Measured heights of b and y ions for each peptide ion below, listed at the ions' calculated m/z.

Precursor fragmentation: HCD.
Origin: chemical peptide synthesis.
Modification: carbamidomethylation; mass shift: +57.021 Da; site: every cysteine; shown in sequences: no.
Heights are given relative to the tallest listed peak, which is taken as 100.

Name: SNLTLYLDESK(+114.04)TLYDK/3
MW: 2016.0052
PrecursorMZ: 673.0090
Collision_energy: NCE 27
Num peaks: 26
147.113 9 y1+
202.082 100 b2+
262.140 19 y2+
315.166 19 b3+
416.214 9 b4+
425.203 24 y3+
441.240 2 y6++
484.756 5 y7++
529.298 2 b5+
538.287 12 y4+
549.277 3 y8++
606.791 11 y9++
639.335 24 y5+
663.333 31 y10++
692.361 3 b6+
744.864 53 y11++
801.406 38 y12++
851.930 42 y13++
881.473 9 y6+
908.472 24 y14++
965.494 2 y15++
968.505 18 y7+
1097.547 14 y8+
1212.574 40 y9+
1325.658 24 y10+
1488.722 11 y11+

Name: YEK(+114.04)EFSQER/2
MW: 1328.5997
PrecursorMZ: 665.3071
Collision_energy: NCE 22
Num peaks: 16
175.119 6 y1+
293.113 15 b2+
304.162 7 y2+
432.220 6 y3+
519.252 100 y4+
535.251 27 b3+
583.775 14 y8++
664.294 17 b4+
666.321 34 y5+
795.363 43 y6+
811.362 12 b5+
898.394 3 b6+
1026.453 4 b7+
1037.501 29 y7+
1155.495 4 b8+
1166.544 2 y8+

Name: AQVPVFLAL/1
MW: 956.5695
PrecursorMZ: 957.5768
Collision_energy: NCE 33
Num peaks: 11
200.103 100 b2+
203.139 11 y2+
299.171 38 b3+
396.224 18 b4+
463.292 9 y4+
495.293 8 b5+
642.361 13 b6+
659.413 32 y6+
755.445 8 b7+
758.481 4 y7+
826.482 3 b8+

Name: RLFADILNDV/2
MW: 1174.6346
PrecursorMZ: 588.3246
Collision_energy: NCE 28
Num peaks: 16
118.086 5 y1+
233.113 24 y2+
270.192 3 b2+
302.166 5 b5++
347.156 11 y3+
358.708 3 b6++
415.250 3 b7++
417.261 4 b3+
460.240 4 y4+
488.298 6 b4+
529.785 10 b9++
603.325 49 b5+
716.409 100 b6+
829.493 70 b7+
943.536 36 b8+
1058.563 22 b9+

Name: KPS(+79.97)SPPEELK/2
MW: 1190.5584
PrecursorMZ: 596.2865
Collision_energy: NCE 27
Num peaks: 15
147.113 40 y1+
226.155 100 b2+
260.197 48 y2+
389.239 9 y3+
466.692 4 b8++
480.185 13 b4+
532.239 26 y9++
615.335 6 y5+
712.388 46 y6+
799.420 36 y7+
803.333 11 b7+
932.376 48 b8+
966.418 46 y8+
1045.460 33 b9+
1063.471 9 y9+

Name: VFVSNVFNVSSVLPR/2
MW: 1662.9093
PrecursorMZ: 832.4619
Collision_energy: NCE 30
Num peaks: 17
175.119 12 y1+
247.144 65 b2+
272.172 30 y2+
346.213 13 b3+
385.256 21 y3+
547.287 17 b5+
571.356 8 y5+
646.356 13 b6+
658.388 35 y6+
757.457 15 y7+
871.500 39 y8+
1006.536 4 b9+
1018.568 100 y9+
1117.636 20 y10+
1231.679 20 y11+
1318.711 33 y12+
1417.780 10 y13+

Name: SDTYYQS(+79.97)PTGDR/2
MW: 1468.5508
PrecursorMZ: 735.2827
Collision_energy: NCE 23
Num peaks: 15
175.119 14 y1+
203.066 13 b2+
304.114 49 b3+
347.167 13 y3+
467.177 32 b4+
502.198 9 y8++
545.268 41 y5+
583.729 35 y9++
630.241 37 b5+
634.253 53 y10++
712.266 73 y6+
758.299 22 b6+
840.325 33 y7+
1003.388 100 y8+
1166.451 27 y9+

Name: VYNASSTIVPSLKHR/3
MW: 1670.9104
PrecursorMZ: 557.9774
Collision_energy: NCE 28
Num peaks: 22
175.119 10 y1+
263.139 32 b2+
312.178 6 y2+
369.224 17 y6++
377.182 18 b3+
418.759 7 y7++
440.273 4 y3+
448.219 5 b4+
475.301 3 y8++
525.825 7 y9++
569.341 18 y10++
612.857 40 y11++
640.389 4 y5+
648.375 32 y12++
705.397 91 y13++
737.442 100 y6+
786.928 30 y14++
836.510 31 y7+
949.594 9 y8+
1050.642 7 y9+
1137.674 6 y10+
1224.706 5 y11+

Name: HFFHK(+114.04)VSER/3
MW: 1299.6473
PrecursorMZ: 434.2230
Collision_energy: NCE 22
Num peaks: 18
175.119 12 y1+
285.135 48 b2+
304.162 4 y2+
366.704 44 y5++
391.194 58 y3+
406.204 73 b5++
432.203 13 b3+
435.233 28 y6++
455.738 44 b6++
490.262 82 y4+
499.254 5 b7++
508.767 52 y7++
563.775 11 b8++
569.262 21 b4+
582.301 100 y8++
732.400 30 y5+
811.400 3 b5+
869.459 2 y6+

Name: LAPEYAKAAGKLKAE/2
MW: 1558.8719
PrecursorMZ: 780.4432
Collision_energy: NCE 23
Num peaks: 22
185.128 2 b2+
347.193 6 y3+
411.224 1 b4+
460.277 3 y4+
574.287 2 b5+
575.335 1 y11++
607.351 1 b12++
645.324 2 b6+
645.393 2 y6+
671.398 29 b13++
688.383 100 y13++
706.917 19 b14++
716.430 4 y7+
723.901 8 y14++
773.419 2 b7+
787.467 6 y8+
844.456 2 b8+
986.599 3 y10+
1100.610 2 b11+
1149.663 2 y11+
1213.694 2 b12+
1375.758 2 y13+

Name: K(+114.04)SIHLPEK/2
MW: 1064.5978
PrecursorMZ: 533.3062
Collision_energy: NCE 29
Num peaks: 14
147.113 31 y1+
276.155 10 y2+
330.177 8 b2+
373.208 100 y3+
395.732 5 b6++
443.261 10 b3+
460.253 4 b7++
486.292 30 y4+
580.320 22 b4+
623.351 12 y5+
693.404 63 b5+
736.435 16 y6+
823.467 26 y7+
919.500 25 b7+